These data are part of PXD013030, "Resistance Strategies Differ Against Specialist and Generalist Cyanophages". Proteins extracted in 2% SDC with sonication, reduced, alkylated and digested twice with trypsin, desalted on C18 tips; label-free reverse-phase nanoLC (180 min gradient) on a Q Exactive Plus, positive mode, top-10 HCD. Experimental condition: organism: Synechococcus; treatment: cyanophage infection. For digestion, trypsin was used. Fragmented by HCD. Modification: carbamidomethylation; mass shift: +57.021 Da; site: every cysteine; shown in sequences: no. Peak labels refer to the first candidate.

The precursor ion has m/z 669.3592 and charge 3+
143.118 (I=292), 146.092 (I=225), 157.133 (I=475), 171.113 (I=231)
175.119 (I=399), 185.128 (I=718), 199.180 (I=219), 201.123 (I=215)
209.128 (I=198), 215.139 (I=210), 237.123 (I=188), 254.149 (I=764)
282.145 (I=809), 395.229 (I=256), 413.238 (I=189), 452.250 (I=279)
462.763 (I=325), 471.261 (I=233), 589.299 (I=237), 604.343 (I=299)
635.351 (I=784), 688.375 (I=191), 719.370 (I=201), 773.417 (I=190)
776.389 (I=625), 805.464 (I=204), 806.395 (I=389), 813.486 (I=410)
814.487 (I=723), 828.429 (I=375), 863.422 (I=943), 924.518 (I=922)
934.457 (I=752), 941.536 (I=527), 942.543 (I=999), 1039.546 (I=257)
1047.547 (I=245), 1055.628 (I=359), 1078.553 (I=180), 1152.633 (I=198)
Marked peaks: 175.119: y1; 604.343: y5; 719.370: y6; 776.389: y7; 863.422: y8; 934.457: y9; 1047.547: y10; 171.113: b2; 589.299: b6; 688.375: b7; 254.149: b3-CH4SO; 828.429: b9-H2O; 143.118: a2
Rank 1: VAM(ox)SLAVASLLASGDSTLQR, 0.99
Elemental formula: C84H148N24O30S
Mass error: +2.2 ppm
Bonds covered: 10 of 19
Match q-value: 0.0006
Observed mass: 2005.056 Da